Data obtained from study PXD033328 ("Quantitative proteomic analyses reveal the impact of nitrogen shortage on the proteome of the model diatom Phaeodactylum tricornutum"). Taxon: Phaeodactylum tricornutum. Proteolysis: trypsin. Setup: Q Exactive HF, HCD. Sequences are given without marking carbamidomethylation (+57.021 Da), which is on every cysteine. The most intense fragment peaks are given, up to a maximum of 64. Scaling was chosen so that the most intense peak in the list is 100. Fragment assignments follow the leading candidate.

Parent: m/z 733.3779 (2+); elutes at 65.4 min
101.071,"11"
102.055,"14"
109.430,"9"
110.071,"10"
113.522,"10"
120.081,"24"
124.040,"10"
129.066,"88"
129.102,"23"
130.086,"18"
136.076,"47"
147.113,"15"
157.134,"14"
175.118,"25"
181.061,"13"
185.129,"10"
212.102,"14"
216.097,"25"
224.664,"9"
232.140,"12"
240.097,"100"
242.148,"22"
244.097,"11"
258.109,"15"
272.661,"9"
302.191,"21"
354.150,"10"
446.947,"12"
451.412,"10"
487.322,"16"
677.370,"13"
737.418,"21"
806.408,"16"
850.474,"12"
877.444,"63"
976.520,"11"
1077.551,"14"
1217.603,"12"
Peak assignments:
imm(E): 102.055
imm(F): 120.081
a2: 157.134
y1: 175.118
b2: 185.129
y2: 232.140
b3: 242.148
y6: 677.370
y7: 806.408
y8: 877.444
y9: 976.520
y10: 1077.551
b12-NH3: 1217.603
Leading candidate: ALGM(+15.99)TVAEFNALGR (high)
Formula: C63H104N18O20S
Cleavages seen: 9 of 13
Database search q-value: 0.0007
Organism: Phaeodactylum tricornutum
Residues whose order the peaks leave open: A1-L2, F9-L12